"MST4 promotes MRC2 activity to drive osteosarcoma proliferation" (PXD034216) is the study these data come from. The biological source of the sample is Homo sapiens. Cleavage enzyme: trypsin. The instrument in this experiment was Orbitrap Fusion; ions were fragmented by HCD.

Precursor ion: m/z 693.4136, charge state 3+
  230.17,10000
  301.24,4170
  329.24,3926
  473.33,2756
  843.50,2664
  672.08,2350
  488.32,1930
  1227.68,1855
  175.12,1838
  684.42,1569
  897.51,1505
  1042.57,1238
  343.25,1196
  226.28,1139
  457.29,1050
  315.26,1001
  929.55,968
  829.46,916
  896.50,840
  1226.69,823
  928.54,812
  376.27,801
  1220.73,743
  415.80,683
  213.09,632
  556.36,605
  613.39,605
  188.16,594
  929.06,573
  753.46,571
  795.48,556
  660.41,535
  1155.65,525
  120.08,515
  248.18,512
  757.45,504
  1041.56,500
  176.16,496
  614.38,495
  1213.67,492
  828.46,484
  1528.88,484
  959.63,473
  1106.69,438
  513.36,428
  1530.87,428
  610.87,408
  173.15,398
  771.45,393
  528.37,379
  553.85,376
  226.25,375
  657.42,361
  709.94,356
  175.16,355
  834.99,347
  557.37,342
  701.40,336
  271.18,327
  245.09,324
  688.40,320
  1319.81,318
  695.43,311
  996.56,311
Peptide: [TMT6plex]-VPM[Oxidation]SVVNFEK[TMT6plex]PK[TMT6plex], high
Chemical formula: C87[13C]12H163N18[15N]3O24S
Calculated monoisotopic mass: 2077.2214 Da
Cleavages seen: 10 of 11
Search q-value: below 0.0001
From protein: Large ribosomal subunit protein bL9m (MRPL9, Q9BYD2)
Residues: 233-244
Measured neutral mass: 2077.219 Da
Order not shown by the fragments: P2-M3
Peak labels:
F immonium: 120.08
cleaved tag: 230.17
a1: 301.24
b1: 329.24
y1: 376.27
y3++: 415.80
y2: 473.33
y5++: 553.85
y6++: 610.87
y7++: 660.41
precursor-CH4SO+++: 672.08
b5-CH4SO: 695.43
y8++: 709.94
y9++: 753.46
y4: 959.63
y5: 1106.69
y6: 1220.73
y7: 1319.81